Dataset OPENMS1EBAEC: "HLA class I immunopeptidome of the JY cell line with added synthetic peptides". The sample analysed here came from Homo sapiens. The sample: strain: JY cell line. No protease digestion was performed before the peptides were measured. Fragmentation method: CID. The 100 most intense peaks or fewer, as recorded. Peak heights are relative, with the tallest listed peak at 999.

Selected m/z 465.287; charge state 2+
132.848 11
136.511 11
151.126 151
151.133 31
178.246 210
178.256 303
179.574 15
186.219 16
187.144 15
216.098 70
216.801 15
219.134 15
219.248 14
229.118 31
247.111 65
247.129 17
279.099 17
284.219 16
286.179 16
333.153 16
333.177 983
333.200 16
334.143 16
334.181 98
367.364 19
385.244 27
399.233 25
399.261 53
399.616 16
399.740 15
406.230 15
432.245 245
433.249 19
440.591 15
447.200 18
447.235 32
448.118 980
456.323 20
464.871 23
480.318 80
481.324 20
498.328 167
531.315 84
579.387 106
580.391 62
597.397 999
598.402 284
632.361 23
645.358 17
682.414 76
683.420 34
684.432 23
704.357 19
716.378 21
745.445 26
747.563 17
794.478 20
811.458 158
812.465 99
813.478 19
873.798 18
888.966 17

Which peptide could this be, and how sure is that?
* ALLTVVSQV (99%)

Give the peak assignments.
216.098,internal SQ
229.118,y2-NH3
333.177,y3
334.181,y3 iso1
399.261,b4
432.245,y4
433.249,y4 iso1
480.318,b5-H2O
481.324,b5-H2O iso1
498.328,b5
531.315,y5
579.387,b6-H2O
580.391,b6-H2O iso1
597.397,b6
598.402,b6 iso1
632.361,y6
684.432,b7
745.445,y7
794.478,b8-H2O

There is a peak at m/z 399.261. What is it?
m/z 399.261 corresponds to b4, i.e. the first 4 residues (ALLT), charge 1+.

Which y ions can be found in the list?
y3, y4, y5, y6 and y7.